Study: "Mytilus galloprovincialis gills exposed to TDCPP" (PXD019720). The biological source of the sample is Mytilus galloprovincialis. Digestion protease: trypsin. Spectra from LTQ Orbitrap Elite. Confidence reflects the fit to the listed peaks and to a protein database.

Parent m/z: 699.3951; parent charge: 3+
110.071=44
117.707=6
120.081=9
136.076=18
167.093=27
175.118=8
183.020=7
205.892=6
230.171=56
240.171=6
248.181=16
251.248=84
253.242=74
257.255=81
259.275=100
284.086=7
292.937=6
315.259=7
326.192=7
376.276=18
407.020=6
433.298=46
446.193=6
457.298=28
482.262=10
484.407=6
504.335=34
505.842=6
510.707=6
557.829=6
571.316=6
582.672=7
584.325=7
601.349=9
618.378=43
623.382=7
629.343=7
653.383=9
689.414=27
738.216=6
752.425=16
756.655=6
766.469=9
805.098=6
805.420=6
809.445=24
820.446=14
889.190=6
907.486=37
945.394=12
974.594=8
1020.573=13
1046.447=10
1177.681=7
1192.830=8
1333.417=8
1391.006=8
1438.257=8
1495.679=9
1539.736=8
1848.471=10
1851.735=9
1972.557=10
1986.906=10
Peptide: [+229.1629]-LNH[+57.0215]TGPGILSMANAGK[+229.1629] [fairly confident]
Chemical formula: C85[13C]8H156N24[15N]2O26S
Theoretical neutral mass: 2095.1614 Da
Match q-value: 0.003
Organism: Mytilus galloprovincialis
Observed mass: 2095.163 Da
Stretches of unproven order: L1-N2, P6-G7
Fragment matches:
- y1 +K[+229.1629], 376.276
- y2 +G, 433.298
- y3 +A, 504.335
- y4 +N, 618.378
- y5 +A, 689.414
- y6 +M, 820.446
- y7 +S, 907.486
- y8 +L, 1020.573
- b2 +[+229.1629]-LN, 457.298
- b3++ +H[+57.0215], 326.192
- b4 +T, 752.425
- b5 +G, 809.445
- b7++ +PG, 482.262
- y4-NH3, 601.349
- a1, 315.259
- a3, 623.382
- imm. H, 110.071
- cleaved tag, 230.171